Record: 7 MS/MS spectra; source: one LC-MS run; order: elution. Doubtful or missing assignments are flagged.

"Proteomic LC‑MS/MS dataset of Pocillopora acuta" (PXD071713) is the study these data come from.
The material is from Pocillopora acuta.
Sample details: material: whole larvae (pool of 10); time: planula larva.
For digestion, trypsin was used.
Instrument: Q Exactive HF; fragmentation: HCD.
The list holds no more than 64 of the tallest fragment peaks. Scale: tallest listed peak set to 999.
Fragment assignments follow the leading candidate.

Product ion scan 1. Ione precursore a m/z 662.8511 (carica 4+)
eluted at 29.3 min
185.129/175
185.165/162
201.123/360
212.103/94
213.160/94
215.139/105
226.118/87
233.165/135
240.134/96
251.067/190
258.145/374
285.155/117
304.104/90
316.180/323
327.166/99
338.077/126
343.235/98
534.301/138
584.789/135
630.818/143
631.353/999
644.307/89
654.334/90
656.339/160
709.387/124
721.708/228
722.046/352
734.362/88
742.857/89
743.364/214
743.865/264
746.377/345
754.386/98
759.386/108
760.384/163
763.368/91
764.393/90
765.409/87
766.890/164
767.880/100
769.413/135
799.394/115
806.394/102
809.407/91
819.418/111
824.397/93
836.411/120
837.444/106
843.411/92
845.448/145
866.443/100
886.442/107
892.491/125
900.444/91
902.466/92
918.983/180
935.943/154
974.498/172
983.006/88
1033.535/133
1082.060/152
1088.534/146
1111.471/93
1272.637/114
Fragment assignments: 185.129 [int(AL)]; 201.123 [b2]; 212.103 [int(NP)]; 240.134 [b3-H2O]; 258.145 [b3]; 285.155 [int(GLN)]; 316.180 [y6++]; 327.166 [int(PTQ)]; 534.301 [y5]; 631.353 [y6]; 721.708 [y20+++]; 722.046 [y20+++ isotope]; 746.377 [y7]; 769.413 [y14++]; 837.444 [b16++]; 845.448 [y8]; 918.983 [y17++]; 974.498 [y9]; 983.006 [y18++]; 1033.535 [y19++]; 1082.060 [y20++]; 1088.534 [y10]; 1272.637 [y12]
Putative IDs:
- SLGLNPTQAEVHKALNEVDPSGSKR picked at isotope +1, 90%
- SLGLN[+0.9840]PTQAEVHKALNEVDPSGSKR, 5%
The extra dalton could be deamidation or an isotope peak.

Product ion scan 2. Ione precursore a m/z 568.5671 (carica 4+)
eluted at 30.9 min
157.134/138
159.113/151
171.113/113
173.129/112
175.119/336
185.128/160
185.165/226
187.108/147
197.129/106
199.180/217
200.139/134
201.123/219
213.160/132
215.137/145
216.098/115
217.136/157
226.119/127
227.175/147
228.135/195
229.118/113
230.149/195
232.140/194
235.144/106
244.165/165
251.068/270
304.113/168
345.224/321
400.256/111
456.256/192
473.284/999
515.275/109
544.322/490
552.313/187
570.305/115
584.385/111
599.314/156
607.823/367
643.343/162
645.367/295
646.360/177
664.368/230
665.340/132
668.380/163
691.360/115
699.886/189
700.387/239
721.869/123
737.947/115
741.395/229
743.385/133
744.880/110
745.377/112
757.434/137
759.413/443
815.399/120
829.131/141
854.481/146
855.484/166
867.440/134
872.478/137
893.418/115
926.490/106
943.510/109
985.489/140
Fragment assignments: 157.134 [int(IA-CO)]; 171.113 [int(AV)]; 175.119 [y1]; 185.128 [int(IA)]; 200.139 [int(KA)]; 201.123 [int(DL-CO)]; 216.098 [int(NT)]; 228.135 [int(LN)]; 229.118 [int(DL)]; 230.149 [b2]; 232.140 [y2]; 345.224 [y3]; 400.256 [b4]; 456.256 [y4-NH3]; 473.284 [y4]; 515.275 [b5]; 544.322 [y5]; 599.314 [b11-NH3++]; 607.823 [b11++]; 645.367 [y6]; 664.368 [b12++]; 691.360 [b13-NH3++]; 699.886 [b13++]; 700.387 [b13++ isotope]; 741.395 [y7-H2O]; 757.434 [b7]; 759.413 [y7]; 854.481 [y8-H2O]; 855.484 [y8-NH3]; 926.490 [y9-NH3]
Putative IDs:
- TKAVDNKTDLQIALNTAQLGR picked at isotope +1, 99%

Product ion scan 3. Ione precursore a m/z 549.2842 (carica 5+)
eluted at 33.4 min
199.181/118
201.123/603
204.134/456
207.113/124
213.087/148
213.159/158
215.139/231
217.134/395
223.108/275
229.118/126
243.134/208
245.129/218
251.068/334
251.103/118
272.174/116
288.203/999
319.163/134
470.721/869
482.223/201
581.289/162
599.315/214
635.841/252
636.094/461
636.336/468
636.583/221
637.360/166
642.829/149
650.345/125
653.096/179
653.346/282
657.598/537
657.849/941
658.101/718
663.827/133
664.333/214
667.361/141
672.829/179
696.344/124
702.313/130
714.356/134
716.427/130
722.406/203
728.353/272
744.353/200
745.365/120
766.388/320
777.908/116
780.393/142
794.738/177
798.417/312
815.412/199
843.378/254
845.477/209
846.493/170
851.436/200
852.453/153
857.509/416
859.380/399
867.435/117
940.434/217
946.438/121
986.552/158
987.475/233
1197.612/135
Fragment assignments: 201.123 [b2]; 204.134 [y2]; 319.163 [y3]; 482.223 [y4]; 581.289 [y5]; 599.315 [y10++]; 642.829 [y11++]; 663.827 [b12-H2O++]; 664.333 [b12-H2O++ isotope]; 672.829 [b12++]; 744.353 [y6]; 766.388 [y20+++]; 798.417 [y14++]; 815.412 [y21+++]; 859.380 [y7]; 987.475 [y8]; 1197.612 [y10]
Putative IDs:
- VTPFSFDKSHPTISPIKDYVYDGK picked at isotope +1, 99%

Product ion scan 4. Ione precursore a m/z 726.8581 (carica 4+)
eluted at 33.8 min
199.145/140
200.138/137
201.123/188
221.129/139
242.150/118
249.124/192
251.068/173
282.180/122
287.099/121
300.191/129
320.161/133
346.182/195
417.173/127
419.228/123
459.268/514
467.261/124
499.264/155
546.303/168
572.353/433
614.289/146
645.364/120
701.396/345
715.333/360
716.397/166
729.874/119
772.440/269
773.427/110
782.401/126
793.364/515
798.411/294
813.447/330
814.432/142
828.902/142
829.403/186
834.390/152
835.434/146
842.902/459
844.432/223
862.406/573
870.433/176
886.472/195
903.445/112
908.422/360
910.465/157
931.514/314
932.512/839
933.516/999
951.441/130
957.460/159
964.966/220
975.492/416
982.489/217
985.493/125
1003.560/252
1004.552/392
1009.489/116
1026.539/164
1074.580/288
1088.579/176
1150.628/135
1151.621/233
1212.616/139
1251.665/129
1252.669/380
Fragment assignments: 287.099 [b3]; 346.182 [y3]; 459.268 [y4]; 572.353 [y5]; 614.289 [b11-H2O++]; 701.396 [y6]; 772.440 [y7]; 828.902 [b15++]; 829.403 [b15++ isotope]; 835.434 [y22+++]; 870.433 [b8]; 886.472 [y8]; 903.445 [y16++]; 951.441 [b17-NH3++]; 1009.489 [b18++]
Putative IDs:
- NGDLDQVKDIM[+15.9949]EKPGFDVNAEILNGR picked at isotope +1, 50%
- NGDLDQVKDIMEKP[+15.9949]GFDVNAEILNGR picked at isotope +1, 35%
Same sequence; the site is what is uncertain.
Looks chimeric with: VFDEKNGDRPESPNVMIIFTDGGTHK [z=4] - 499.264 [y5]; 862.406 [y8]; 975.492 [y9]; 1088.579 [y10]

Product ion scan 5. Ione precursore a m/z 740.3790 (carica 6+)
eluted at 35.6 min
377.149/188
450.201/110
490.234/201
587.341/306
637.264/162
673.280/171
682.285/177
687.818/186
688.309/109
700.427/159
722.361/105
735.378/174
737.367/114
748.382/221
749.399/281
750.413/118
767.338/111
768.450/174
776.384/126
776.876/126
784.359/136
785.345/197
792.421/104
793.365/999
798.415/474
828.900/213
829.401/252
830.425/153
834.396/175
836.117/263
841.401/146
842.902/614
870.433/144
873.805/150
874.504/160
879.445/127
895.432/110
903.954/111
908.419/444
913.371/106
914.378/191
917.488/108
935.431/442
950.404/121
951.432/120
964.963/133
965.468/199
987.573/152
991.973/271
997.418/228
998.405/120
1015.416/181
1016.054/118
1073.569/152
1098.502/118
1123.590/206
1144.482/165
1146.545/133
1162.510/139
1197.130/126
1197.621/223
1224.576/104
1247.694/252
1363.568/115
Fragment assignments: 587.341 [y5]; 687.818 [b12++]; 700.427 [y6]; 749.399 [y21+++]; 784.359 [b14-H2O++]; 793.365 [b14++]; 798.415 [y22+++]; 834.396 [b15-NH3++]; 836.117 [y23+++]; 842.902 [b15++]; 873.805 [y24+++]; 908.419 [b16++]; 917.488 [y25+++]; 964.963 [b17++]; 965.468 [b17++ isotope]; 987.573 [y9]; 1123.590 [y21++]; 1197.130 [y22++]; 1247.694 [y11]
Putative IDs:
- VFDEKNGDRPESPNVMIIFTDGGTHKSSKPYSTVLPTLEK picked at isotope +3, 90%

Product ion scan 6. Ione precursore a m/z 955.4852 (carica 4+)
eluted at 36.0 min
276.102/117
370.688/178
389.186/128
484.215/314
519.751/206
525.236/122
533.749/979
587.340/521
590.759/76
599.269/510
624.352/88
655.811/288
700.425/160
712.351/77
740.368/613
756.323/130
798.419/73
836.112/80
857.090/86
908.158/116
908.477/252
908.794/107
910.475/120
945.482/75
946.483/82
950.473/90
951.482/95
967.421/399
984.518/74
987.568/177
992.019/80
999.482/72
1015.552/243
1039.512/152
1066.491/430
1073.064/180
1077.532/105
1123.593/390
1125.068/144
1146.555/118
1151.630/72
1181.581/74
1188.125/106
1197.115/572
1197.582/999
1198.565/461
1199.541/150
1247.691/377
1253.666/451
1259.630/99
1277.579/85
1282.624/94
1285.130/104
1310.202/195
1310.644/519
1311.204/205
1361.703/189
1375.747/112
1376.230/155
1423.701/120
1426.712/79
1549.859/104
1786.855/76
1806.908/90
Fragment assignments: 484.215 [b9++]; 525.236 [b10-NH3++]; 533.749 [b10++]; 587.340 [y5]; 590.759 [b11-NH3++]; 599.269 [b11++]; 624.352 [y11++]; 655.811 [b12++]; 700.425 [y6]; 712.351 [b13++]; 756.323 [b7]; 798.419 [y22+++]; 836.112 [y23+++]; 857.090 [b24+++]; 950.473 [p-NH3++++]; 967.421 [b9]; 987.568 [y9]; 1015.552 [y19++]; 1039.512 [b29+++]; 1066.491 [b10]; 1073.064 [y20++]; 1123.593 [y21++]; 1188.125 [y22-H2O++]; 1197.115 [y22++]; 1247.691 [y11]; 1253.666 [y23++]; 1285.130 [b24++]; 1310.202 [y24++]; 1423.701 [b13]; 1549.859 [y14]; 1786.855 [b16]
Putative IDs:
- NGDRPESPNVMIIFTDGGTHKSSKPYSTVLPTLEK picked at isotope +3, 90%

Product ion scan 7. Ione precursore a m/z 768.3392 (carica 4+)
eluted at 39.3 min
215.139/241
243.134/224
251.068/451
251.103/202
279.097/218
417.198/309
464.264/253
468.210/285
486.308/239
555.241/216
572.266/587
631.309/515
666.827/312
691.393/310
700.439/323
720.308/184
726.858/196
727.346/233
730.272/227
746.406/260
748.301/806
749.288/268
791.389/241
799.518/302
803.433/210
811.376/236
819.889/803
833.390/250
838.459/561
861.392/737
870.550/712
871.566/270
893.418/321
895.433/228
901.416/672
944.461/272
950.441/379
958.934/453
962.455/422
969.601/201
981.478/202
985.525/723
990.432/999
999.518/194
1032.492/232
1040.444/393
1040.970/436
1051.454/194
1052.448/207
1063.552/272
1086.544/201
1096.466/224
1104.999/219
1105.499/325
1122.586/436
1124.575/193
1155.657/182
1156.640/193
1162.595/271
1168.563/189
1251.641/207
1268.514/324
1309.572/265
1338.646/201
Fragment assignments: 215.139 [int(TL)]; 243.134 [int(LE)]; 251.103 [int(YD-CO)]; 279.097 [int(YD)]; 464.264 [y4]; 691.393 [y6]; 720.308 [a7]; 726.858 [y12++]; 748.301 [b7]; 791.389 [y13++]; 811.376 [y14-NH3++]; 819.889 [y14++]; 833.390 [a8]; 838.459 [y7]; 861.392 [b8]; 901.416 [y15++]; 958.934 [y16++]; 985.525 [y8]; 990.432 [b9]; 1040.444 [y17++]; 1096.466 [y18-NH3++]; 1104.999 [y18++]; 1105.499 [y18++ isotope]; 1122.586 [y9]; 1251.641 [y10]; 1268.514 [b11]; 1338.646 [y11]
Putative IDs:
- ACSRDNTLEYDYGENSEHFFNLAAFR picked at isotope +1, 90%